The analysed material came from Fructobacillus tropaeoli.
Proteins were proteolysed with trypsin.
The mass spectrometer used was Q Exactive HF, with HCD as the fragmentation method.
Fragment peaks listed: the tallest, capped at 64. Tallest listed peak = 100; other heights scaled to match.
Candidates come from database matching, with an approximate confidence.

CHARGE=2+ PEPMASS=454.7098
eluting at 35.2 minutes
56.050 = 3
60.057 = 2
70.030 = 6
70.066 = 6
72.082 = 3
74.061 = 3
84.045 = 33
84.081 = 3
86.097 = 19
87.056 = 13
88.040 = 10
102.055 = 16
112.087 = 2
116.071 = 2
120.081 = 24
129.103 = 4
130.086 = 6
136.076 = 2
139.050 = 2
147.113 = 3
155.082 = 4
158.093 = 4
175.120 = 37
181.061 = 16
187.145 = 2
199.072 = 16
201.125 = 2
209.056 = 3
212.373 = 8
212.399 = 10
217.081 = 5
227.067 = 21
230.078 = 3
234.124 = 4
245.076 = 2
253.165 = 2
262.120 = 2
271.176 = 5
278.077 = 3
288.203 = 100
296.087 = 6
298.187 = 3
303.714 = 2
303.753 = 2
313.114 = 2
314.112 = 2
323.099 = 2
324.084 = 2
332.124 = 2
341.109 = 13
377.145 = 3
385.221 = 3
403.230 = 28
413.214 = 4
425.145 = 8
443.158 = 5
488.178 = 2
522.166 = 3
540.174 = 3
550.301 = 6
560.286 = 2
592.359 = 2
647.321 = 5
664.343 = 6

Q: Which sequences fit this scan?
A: EDNFDIR (prob. 99%)

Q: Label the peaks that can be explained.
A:
y2 288.20
y1 175.12
imm(E-H2O) 84.05
y3 403.23
imm(F) 120.08
b2-H2O 227.07
imm(L/I) 86.10
a1 102.06
b3-H2O 341.11
imm(N) 87.06
imm(D) 88.04
y4 550.30
y5 664.34
a2 217.08
y5-NH3 647.32
y2-NH3 271.18
y1-NH3 158.09
int. NF-CO 234.12
y3-H2O 385.22
int. DNF 377.15
int. DN 230.08
b2 245.08
imm(R-NH3) 112.09
int. NF 262.12
b4-H2O 488.18

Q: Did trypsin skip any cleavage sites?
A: Count: 0.

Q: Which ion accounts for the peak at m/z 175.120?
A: It is y1 at m/z 175.120: the last residue (R), charge 1+.